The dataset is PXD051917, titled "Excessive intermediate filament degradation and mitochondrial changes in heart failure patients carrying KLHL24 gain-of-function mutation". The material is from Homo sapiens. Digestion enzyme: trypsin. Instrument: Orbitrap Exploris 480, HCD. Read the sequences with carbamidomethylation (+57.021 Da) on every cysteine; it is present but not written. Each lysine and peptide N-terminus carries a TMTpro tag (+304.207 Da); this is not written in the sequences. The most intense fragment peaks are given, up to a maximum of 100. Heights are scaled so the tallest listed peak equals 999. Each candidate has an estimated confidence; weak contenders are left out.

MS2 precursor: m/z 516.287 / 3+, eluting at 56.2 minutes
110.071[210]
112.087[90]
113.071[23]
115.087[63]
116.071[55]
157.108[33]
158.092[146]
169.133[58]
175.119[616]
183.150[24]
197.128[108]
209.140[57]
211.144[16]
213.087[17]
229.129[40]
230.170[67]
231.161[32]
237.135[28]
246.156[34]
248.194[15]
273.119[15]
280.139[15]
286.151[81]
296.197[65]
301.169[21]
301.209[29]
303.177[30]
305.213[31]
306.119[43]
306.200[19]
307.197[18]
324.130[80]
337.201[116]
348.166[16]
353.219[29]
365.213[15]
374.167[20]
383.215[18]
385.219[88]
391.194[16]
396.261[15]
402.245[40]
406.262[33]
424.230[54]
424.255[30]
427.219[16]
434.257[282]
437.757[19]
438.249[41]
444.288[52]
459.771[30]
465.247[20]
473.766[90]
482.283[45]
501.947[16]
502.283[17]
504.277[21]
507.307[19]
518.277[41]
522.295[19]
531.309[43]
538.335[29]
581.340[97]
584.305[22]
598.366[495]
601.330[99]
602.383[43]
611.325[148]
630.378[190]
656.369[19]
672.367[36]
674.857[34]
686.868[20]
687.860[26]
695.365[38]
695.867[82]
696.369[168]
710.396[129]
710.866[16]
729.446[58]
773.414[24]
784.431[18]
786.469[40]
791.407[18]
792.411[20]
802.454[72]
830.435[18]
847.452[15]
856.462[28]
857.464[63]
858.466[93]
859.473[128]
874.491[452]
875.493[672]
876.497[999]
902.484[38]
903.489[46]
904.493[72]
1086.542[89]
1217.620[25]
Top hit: RPDTTAPLTDR (confidence 99%)
Mods: only the fixed ones
Elemental formula: C59[13C]7H112N18[15N]2O22
Bonds covered: 8 of 10
Protein: Conserved oligomeric Golgi complex subunit 3 (COG3, Q96JB2)
Residues: 28-38
Order not shown by the fragments: P2-D3, T9-D10
Matched peaks: 175.12 is y1 | 391.19 is y3 | 504.28 is y4 | 601.33 is y5 | 301.17 is y5²⁺ | 672.37 is y6 | 773.41 is y7 | 1086.54 is y10 | 231.16 is b1²⁺ | 337.20 is b3²⁺ | 875.49 is b5 | 438.25 is b5²⁺ | 473.77 is b6²⁺ | 522.30 is b7²⁺ | 686.87 is b10²⁺ | 157.11 is y1-H2O | 158.09 is y1-NH3 | 273.12 is y2-NH3 | 374.17 is y3-NH3 | 584.31 is y5-NH3 | 656.37 is b3-NH3 | 858.47 is b5-NH3 | 427.22 is internal PLTD | 112.09 is Imm-R-NH3 | 305.21 is cleaved tag
Looks chimeric with: EPVVGAR (2+), giving 246.16 is y2 | 303.18 is y3 | 402.25 is y4 | 531.31 is b2 | 598.37 is y6 | 630.38 is b3 | 729.45 is b4 | 786.47 is b5